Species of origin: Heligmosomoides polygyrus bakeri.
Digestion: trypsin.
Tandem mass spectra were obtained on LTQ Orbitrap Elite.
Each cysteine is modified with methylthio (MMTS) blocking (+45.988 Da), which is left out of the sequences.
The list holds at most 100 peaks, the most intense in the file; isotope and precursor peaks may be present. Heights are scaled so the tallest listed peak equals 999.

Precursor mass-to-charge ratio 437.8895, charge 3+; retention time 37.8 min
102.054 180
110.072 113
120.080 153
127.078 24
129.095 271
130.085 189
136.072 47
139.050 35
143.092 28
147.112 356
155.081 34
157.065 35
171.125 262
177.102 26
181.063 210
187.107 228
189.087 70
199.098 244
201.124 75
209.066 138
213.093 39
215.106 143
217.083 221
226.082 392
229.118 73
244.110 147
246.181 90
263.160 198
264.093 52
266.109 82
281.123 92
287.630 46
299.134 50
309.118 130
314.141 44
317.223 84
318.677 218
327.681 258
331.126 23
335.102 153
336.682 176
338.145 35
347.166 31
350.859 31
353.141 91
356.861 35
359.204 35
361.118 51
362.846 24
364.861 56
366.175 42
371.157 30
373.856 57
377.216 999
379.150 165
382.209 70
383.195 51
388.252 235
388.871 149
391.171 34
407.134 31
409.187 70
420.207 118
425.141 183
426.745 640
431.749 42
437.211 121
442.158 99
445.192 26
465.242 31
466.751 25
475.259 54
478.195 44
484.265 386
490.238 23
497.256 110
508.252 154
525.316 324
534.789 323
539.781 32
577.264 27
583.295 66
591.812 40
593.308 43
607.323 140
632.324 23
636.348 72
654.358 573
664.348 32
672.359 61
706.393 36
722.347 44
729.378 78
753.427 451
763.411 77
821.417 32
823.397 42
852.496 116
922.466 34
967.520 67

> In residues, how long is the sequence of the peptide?
12 residues.

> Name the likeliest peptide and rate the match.
ENTDVVEHAAVK (almost certain)

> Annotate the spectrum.
ion	m/z
a1	102.054
H immonium	110.072
y1-NH3	130.085
y1	147.112
internal-TD-CO	189.087
internal-VE-CO	201.124
internal-TD	217.083
b2-H2O	226.082
internal-VE	229.118
y2	246.181
y5++	263.160
y3	317.223
y6-H2O++	318.677
y6++	327.681
internal-NTD	331.126
internal-EHA	338.145
y10+++	356.861
internal-VEH	366.175
y7++	377.216
y4	388.252
internal-EHAA	409.187
y8++	426.745
b4-H2O	442.158
y9-H2O++	475.259
y9++	484.265
y5	525.316
y10++	534.789
y11-NH3++	583.295
y11++	591.812
y6-H2O	636.348
y6	654.358
y7	753.427
y8	852.496
y9	967.520